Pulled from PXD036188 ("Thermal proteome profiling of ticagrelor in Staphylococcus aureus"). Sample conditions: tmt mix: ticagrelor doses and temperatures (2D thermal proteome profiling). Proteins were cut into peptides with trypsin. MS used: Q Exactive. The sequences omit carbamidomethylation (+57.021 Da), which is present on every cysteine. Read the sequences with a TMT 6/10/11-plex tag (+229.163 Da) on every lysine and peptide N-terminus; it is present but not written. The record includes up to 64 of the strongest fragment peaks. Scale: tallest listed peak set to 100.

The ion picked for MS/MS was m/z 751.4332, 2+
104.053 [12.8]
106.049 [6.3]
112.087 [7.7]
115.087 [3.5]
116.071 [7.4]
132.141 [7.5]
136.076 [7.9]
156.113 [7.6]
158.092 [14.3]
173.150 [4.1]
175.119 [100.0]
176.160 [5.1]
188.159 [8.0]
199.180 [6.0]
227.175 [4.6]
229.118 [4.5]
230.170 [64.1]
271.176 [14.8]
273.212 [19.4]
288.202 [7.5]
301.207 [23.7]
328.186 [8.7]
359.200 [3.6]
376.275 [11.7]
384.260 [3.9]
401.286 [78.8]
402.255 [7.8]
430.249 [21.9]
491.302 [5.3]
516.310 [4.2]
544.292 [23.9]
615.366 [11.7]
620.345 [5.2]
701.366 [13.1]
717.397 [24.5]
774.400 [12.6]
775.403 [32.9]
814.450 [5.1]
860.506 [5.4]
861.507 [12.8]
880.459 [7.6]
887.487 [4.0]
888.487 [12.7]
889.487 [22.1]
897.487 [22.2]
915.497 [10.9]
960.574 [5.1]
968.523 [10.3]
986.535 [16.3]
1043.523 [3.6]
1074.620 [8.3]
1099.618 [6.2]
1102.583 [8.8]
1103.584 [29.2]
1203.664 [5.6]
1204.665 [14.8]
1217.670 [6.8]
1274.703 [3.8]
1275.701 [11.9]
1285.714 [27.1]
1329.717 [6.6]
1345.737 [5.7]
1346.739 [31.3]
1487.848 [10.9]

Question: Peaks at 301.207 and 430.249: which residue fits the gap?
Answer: Gap: 129.042 | Match: glutamate (E) | Residue mass: 129.043

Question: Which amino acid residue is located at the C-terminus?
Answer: Arginine, R.

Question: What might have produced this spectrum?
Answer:
1) AENVMIVDLLR (prob. 0.99)

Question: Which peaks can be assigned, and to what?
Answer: y1 +R at 175.119; y2 +L at 288.202; y3 +L at 401.286; y4 +D at 516.310; b1 +A at 301.207; b2 +E at 430.249; b3 +N at 544.292; b5 +VM at 774.400; b6 +I at 887.487; y1-NH3 at 158.092; y2-NH3 at 271.176; y3-NH3 at 384.260; a1 at 273.212; a2 at 402.255; internal IVD at 328.186; immonium M at 104.053; immonium R-NH3 at 112.087; intact tag at 230.170

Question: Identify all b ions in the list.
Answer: b1, b2, b3, b5 and b6.

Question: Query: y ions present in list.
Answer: y1, y2, y3 and y4.

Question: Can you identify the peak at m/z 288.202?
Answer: For m/z 288.202, the assignment is y2: the last 2 residues (LR), charge 1+.